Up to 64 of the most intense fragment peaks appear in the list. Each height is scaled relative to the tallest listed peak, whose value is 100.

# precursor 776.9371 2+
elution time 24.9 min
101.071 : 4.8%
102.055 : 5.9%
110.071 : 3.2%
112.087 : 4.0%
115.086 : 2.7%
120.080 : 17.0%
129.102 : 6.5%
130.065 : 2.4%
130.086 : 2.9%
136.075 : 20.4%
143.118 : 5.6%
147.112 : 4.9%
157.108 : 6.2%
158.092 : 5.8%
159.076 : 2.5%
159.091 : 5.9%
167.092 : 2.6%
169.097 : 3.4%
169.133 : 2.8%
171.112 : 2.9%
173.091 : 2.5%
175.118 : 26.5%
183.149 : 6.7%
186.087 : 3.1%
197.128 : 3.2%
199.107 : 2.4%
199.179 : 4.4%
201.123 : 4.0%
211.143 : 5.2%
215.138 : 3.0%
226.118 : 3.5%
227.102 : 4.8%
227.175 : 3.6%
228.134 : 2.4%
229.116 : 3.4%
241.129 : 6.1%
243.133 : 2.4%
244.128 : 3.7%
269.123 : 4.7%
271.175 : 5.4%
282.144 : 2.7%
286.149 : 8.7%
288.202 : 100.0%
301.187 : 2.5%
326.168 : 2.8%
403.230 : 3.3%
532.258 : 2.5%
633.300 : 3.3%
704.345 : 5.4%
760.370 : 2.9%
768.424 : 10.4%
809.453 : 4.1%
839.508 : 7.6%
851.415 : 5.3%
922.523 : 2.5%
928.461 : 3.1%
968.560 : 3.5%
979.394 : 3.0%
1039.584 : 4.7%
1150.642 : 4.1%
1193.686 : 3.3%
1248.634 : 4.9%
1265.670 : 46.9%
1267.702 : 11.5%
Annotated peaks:
ion	m/z
y1	175.12
y2	288.20
y3	403.23
y11	1267.70
b2	286.15
b7	809.45
b8	922.52
b10	1150.64
b11	1265.67
y1-H2O	157.11
y1-NH3	158.09
y2-NH3	271.18
y9-H2O	1039.58
b2-NH3	269.12
b11-NH3	1248.63
p-NH3++	768.42
internal PL-CO	183.15
internal EP-CO	199.11
internal LL-CO	199.18
internal VE-CO	201.12
internal PL	211.14
internal EL-CO	215.14
internal EP	227.10
internal LL	227.18
internal VE	229.12
internal EL	243.13
imm E	102.06
imm R-NH3	112.09
Peptide matches:
1) REPLLAELVEDIR, probability 99%
Mods: none; Monoisotopic mass: 1551.8621 Da; Mass error: -1.6 ppm; Cleavages seen: 6 of 12

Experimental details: The peptides result from digestion with trypsin. Run on Q Exactive HF, fragmented with HCD.